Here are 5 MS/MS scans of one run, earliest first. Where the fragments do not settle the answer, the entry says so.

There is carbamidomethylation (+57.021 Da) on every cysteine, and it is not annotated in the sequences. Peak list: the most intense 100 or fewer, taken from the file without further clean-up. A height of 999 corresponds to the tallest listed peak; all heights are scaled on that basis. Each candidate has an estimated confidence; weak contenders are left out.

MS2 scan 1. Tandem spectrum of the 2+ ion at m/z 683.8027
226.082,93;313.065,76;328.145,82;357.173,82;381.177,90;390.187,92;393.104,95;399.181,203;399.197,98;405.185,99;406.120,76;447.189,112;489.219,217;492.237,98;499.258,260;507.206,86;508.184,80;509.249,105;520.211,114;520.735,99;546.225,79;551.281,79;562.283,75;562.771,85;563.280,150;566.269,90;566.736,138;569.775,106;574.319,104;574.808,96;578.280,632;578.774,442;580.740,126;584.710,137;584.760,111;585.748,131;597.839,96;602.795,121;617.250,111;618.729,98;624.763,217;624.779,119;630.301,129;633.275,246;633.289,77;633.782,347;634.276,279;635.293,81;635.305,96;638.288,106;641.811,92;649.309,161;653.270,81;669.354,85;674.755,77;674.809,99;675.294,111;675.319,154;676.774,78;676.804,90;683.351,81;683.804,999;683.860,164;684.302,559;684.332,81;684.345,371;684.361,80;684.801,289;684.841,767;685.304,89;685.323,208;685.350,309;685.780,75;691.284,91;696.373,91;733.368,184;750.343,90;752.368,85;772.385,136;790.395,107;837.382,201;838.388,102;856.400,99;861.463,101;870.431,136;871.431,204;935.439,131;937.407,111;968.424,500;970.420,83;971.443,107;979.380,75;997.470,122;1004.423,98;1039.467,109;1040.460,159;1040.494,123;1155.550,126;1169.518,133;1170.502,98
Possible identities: {"TPEAMSTSGDKDK": "99%"}
Identified fragments:
y5 562.28
y6 649.31
y7 750.34
y8 837.38
y9 968.42
y10 1039.47
y11²⁺ 584.76
y12²⁺ 633.29
b3 328.15
b4 399.18
b6 617.25
y12-NH3²⁺ 624.78
b4-H2O 381.18
prec-H2O²⁺ 674.81
prec-NH3²⁺ 675.29
prec²⁺ 683.80
prec²⁺+i 684.30
y8+i 838.39

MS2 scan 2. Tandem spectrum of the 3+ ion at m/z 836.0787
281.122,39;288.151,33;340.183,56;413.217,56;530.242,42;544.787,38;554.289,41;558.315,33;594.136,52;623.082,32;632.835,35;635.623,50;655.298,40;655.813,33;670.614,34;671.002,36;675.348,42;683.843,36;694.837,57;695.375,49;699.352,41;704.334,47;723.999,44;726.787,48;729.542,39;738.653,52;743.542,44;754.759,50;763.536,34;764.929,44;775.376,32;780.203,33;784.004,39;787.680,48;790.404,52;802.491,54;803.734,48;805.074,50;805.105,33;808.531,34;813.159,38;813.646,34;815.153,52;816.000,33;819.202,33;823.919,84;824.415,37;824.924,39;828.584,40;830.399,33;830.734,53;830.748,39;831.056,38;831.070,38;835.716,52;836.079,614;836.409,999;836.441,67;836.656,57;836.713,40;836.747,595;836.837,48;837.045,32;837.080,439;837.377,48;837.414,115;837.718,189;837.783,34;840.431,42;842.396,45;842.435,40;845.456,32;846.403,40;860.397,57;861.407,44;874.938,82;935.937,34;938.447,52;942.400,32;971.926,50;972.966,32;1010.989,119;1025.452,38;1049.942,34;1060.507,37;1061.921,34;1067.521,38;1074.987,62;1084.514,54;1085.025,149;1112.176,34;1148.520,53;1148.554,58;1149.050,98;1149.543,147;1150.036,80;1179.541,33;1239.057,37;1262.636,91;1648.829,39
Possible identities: {"PLEFGSQTPWTTGYVFHGKPEK": "85%"}
Identified fragments:
y5 558.32
y6 695.38
y7 842.44
y11 1262.64
y13²⁺ 775.38
y14²⁺ 823.92
y20²⁺ 1148.55
y21³⁺ 803.73
b3 340.18
b8 860.40
b19²⁺ 1067.52
y7-NH3²⁺ 413.22
y17-H2O²⁺ 972.97
b8-H2O 842.40
prec-NH3³⁺ 830.40
prec³⁺ 836.08
y14²⁺+i 824.42
y14²⁺+2i 824.92
prec-NH3³⁺+i 830.73
prec-NH3³⁺+2i 831.07
prec³⁺+i 836.41
b8+i 861.41
y20²⁺+i 1149.05
y20²⁺+2i 1149.54
y20²⁺+3i 1150.04

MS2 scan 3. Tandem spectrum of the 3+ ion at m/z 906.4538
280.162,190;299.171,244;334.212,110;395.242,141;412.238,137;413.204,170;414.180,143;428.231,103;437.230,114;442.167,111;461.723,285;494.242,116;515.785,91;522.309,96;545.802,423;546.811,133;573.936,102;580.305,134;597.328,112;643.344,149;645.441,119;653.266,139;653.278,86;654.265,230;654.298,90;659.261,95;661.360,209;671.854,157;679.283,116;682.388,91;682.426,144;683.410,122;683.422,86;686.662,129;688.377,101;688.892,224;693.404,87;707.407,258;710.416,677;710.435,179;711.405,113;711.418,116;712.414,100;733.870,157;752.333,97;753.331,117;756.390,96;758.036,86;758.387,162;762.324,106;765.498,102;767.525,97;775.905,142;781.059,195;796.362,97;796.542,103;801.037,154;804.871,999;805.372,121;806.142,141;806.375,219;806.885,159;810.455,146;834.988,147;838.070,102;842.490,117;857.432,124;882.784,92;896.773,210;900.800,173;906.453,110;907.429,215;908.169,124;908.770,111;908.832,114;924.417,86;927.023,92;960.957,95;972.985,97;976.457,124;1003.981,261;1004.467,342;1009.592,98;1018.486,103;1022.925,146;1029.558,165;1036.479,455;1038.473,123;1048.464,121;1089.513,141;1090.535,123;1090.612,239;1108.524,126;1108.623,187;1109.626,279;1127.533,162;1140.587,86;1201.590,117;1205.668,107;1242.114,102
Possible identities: {"QAVLGAGLPISTPCTTINK(carb)VCASGMK": "30%"}
Identified fragments:
y6 653.28
y7 752.33
y18²⁺ 1004.47
y20²⁺ 1089.51
b3 299.17
b7 597.33
b8 710.42
b12 1108.62
b13 1205.67
y14-H2O²⁺ 796.36
y23-NH3²⁺ 1201.59
b6-H2O 522.31
b7-NH3 580.31
b8-NH3 693.40
b12-H2O 1090.61
prec-NH3³⁺ 900.80
prec³⁺ 906.45
b8+i 711.42

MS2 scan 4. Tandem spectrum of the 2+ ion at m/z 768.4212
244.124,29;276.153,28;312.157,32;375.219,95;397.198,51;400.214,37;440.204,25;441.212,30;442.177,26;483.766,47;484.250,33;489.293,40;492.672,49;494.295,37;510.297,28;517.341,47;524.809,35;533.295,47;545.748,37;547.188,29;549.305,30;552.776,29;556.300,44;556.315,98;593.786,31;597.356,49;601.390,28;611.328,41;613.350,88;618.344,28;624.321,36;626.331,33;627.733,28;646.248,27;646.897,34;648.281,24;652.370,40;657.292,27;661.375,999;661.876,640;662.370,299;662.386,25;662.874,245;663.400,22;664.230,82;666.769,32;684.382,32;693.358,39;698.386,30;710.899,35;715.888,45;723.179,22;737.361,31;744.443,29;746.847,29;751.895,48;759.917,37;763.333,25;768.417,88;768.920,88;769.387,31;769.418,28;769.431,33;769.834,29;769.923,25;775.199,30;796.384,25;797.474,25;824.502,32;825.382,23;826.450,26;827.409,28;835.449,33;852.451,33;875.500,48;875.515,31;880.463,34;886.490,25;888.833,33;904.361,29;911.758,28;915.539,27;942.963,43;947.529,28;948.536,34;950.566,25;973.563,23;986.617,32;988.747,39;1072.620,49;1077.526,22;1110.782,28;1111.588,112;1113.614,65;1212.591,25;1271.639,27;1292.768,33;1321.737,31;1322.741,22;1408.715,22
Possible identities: {"DVPLGT(-h2o)PLCIIVEK": "80%"}
Identified fragments:
y2 276.15
y3 375.22
y5 601.39
y10 1111.59
y10²⁺ 556.32
y12 1321.74
y12²⁺ 661.38
y13²⁺ 710.90
b3 312.16
y12-H2O²⁺ 652.37
prec-NH3²⁺ 759.92
prec²⁺ 768.42
y12²⁺+i 661.88
prec²⁺+i 768.92
prec²⁺+2i 769.42
prec²⁺+3i 769.92
y12+i 1322.74

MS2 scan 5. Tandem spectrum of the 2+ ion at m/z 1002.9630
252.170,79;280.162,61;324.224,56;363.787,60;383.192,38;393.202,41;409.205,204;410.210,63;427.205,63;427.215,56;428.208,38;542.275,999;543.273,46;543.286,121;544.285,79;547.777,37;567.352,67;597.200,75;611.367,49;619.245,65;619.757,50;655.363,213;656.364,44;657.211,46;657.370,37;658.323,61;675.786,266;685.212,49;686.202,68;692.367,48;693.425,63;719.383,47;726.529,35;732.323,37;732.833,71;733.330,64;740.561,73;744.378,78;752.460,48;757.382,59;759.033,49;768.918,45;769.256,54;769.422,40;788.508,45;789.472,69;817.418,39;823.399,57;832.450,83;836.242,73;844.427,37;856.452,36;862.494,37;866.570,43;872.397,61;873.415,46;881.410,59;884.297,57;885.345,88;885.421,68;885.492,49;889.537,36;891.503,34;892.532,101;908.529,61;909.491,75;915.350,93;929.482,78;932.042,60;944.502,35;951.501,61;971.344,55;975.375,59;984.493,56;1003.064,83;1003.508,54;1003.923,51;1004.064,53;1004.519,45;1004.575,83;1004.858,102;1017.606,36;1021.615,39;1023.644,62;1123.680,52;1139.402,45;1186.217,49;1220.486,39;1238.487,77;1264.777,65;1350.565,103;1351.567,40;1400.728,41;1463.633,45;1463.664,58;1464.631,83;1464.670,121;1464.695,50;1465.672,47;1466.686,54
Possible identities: {"N(deam)AVCCYNSPAVILPISEP": "40%", "NAVCCYN(deam)SPAVILPISEP": "15%"}
The fragments leave the site open.
Identified fragments for the leading candidate:
y5 542.28
y6 655.36
b6 769.26
b12 1350.57
y4-H2O 427.22
internal-ILP 324.22
y6+i 656.36
y6+2i 657.37
b12+i 1351.57

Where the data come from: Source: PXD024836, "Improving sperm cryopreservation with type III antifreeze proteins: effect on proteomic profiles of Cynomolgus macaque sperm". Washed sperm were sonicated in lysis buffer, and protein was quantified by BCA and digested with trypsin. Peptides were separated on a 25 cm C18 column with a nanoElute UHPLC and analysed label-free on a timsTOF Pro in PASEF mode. Recorded for this sample: organism: Macaca fascicularis; material: sperm. The peptides come from proteins digested with trypsin. Data acquired on timsTOF Pro.